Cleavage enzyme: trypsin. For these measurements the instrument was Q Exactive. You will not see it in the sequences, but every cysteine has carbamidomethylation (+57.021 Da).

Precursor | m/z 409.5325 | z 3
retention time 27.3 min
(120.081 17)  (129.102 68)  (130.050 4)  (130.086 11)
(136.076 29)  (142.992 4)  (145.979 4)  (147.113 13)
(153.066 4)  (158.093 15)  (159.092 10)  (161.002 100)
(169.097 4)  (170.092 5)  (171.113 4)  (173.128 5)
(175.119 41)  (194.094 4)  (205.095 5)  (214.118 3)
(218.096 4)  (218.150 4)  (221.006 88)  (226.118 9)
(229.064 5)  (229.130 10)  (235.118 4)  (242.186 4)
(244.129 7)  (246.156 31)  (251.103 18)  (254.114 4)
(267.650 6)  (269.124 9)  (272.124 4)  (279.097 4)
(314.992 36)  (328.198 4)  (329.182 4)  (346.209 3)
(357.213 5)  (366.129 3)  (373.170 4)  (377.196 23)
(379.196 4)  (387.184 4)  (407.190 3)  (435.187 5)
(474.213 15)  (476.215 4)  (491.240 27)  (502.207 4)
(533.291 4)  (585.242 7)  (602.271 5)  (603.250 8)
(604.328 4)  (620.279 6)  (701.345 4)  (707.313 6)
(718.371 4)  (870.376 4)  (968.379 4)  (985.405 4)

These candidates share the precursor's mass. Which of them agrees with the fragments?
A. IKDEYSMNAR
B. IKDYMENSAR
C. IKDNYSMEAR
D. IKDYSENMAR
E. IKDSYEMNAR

Option D, IKDYSENMAR. Matched b and y ions by option: 7 for A, 7 for B, 6 for C, 10 for D and 8 for E.

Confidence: secure
Fragment assignments: {"imm. Y": 136.076, "y1-17": 158.093, "y1": 175.119, "y2-17": 229.130, "b2": 242.186, "y2": 246.156, "b3": 357.213, "int. DYS": 366.129, "y3": 377.196, "int. KDY": 407.190, "y4-17": 474.213, "y4": 491.240, "y5-18": 602.271, "y5-17": 603.250, "y5": 620.279, "y6": 707.313, "y7": 870.376, "y8-17": 968.379, "y8": 985.405}